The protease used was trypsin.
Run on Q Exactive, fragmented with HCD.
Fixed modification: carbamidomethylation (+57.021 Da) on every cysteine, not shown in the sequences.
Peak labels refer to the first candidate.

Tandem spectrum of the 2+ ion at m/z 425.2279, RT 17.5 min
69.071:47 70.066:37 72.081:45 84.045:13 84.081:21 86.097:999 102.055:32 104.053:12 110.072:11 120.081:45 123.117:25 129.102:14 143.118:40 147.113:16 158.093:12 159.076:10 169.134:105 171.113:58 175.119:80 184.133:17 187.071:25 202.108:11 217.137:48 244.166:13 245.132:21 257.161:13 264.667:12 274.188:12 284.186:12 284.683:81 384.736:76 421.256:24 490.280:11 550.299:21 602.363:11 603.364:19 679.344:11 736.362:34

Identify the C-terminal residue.
Residue: arginine (R).

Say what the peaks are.
y1 +R 175.12
y2 +V 274.19
y3 +F 421.26
y4 +E 550.30
y5 +E 679.34
y6 +G 736.36
b2 +IG 171.11
y1-NH3 158.09
y2-NH3 257.16
a2 143.12
internal GE-CO 159.08
internal GE 187.07
imm(V) 72.08
imm(E-H2O) 84.05
imm(L/I) 86.10
imm(E) 102.06
imm(F) 120.08

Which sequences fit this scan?
IGEEFVR
Estimated confidence: 99%

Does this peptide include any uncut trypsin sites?
Missed cleavages: none.